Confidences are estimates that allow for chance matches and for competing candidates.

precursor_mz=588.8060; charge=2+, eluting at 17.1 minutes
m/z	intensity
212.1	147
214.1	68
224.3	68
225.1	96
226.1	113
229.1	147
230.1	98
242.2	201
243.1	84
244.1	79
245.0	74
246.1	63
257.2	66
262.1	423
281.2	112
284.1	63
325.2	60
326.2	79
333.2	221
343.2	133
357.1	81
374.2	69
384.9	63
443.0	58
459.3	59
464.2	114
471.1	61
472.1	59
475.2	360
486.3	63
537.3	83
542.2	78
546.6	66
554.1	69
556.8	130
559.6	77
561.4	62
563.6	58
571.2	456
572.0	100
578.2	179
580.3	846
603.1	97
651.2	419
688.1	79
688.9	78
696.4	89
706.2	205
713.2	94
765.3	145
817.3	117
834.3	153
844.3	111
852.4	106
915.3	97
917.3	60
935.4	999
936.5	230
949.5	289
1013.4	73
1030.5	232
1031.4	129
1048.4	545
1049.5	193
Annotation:
- y_2 +DK, 262.1
- y_3 +A, 333.2
- y_4 +M, 464.2
- y_5 +N, 578.2
- y_6 +Q, 706.2
- y_7 +Q, 834.3
- y_8 +T, 935.4
- y_9 +L, 1048.4
- b_2 +KL, 242.2
- b_3 +T, 343.2
- b_4 +Q, 471.1
- b_6 +QN, 713.2
- b_6++, 357.1
- b_7 +M, 844.3
- b_8 +A, 915.3
- b_9 +D, 1030.5
- y_7-NH3, 817.3
- y_8-H2O, 917.3
- b_2-H2O, 224.3
- b_2-NH3, 225.1
- b_3-H2O, 325.2
- b_3-NH3, 326.2
- b_6-NH3, 696.4
- b_9-NH3, 1013.4
- a_2, 214.1
- y_8 isotope, 936.5
- y_9 isotope, 1049.5
Candidates, best first:
* KLTQQNMADK (prob. 0.99)
Formula: C48H85N15O17S
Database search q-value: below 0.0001
Protein: Uncharacterized HTH-type transcriptional regulator YqaE (yqaE, P45902)
Protein positions: 14-23
Observed mass: 1175.597 Da
Residues the ladder does not order: none

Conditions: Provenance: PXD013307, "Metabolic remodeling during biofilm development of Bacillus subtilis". The material is from Bacillus subtilis subsp. subtilis NCIB 3610 = ATCC 6051 = DSM 10. Conditions of this sample: strain: NCIB 3610; material: pellicle biofilm cells; time: 28 h. Proteolytic enzyme: trypsin. Spectra were acquired by HCD fragmentation. Fragment masses are of low resolution, good to about 0.5 m/z.